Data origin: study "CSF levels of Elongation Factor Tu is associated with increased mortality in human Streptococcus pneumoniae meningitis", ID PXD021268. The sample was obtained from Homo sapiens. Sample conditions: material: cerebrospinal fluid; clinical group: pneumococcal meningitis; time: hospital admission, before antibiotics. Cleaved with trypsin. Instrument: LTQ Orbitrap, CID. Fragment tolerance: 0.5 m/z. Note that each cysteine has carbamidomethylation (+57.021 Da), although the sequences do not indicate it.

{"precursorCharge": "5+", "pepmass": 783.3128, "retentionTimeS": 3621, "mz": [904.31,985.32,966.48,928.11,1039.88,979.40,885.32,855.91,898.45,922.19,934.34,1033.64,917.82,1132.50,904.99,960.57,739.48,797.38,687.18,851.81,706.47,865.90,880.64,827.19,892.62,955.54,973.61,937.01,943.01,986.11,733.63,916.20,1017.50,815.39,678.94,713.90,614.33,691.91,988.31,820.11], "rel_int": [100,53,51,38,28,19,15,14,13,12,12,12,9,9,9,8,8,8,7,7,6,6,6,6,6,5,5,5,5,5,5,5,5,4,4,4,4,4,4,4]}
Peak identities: none made
Putative peptide: no reliable match